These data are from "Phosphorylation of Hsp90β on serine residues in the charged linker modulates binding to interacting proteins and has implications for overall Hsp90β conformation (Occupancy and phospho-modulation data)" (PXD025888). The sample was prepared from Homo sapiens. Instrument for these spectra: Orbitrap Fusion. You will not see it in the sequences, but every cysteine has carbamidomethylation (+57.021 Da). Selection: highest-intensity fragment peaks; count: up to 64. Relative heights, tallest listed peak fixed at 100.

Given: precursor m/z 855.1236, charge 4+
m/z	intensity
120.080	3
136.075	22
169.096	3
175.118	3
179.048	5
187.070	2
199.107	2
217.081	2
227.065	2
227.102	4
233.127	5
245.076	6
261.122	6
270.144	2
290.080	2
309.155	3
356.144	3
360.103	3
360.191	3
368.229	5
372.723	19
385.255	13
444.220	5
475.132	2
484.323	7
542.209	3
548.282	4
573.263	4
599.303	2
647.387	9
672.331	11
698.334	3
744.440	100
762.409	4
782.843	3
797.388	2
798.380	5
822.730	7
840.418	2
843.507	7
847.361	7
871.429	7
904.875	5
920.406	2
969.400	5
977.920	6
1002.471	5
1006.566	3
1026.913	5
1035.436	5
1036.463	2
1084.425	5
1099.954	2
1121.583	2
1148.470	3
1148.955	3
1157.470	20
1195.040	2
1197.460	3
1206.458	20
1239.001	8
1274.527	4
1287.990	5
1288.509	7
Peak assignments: 744.440 [y6] | 136.075 [imm(Y)] | 1206.458 [b22++] | 1157.470 [b22-H3PO4++] | 372.723 [y6++] | 385.255 [y3] | 672.331 [b6] | 647.387 [y5] | 1239.001 [b23-H3PO4++] | 843.507 [y7] | 847.361 [b16++] | 1288.509 [b23++ isotope] | 484.323 [y4] | 261.122 [int. PY] | 245.076 [int. DE] | 977.920 [b19-H3PO4++] | 1026.913 [b19++] | 904.875 [b17++] | 233.127 [int. PY-CO] | 444.220 [b4] | 1084.425 [b20++] | 1287.990 [b23++] | 969.400 [b18++] | 1035.436 [b20-H3PO4++] | 798.380 [b16-H3PO4++] | 368.229 [y3-NH3] | 573.263 [b5] | 360.103 [int. DED] | 698.334 [b14-H3PO4++] | 175.118 [y1] | 1148.955 [b21++] | 782.843 [b15++] | 1197.460 [b22-H2O++] | 169.096 [int. PA] | 1006.566 [y8] | 360.191 [int. YVP] | 920.406 [b18-H3PO4++] | 217.081 [int. TD] | 475.132 [int. DEDD] | 1099.954 [b21-H3PO4++] | 227.065 [int. DE-H2O] | 599.303 [b12++] | 840.418 [b8]
Proposed peptide: ARTDEVPAGGSRS[Phospho]EAEDEDDEDYVPYVPLR [moderate] or ARTDEVPAGGS[Phospho]RSEAEDEDDEDYVPYVPLR [very low]
Species: Homo sapiens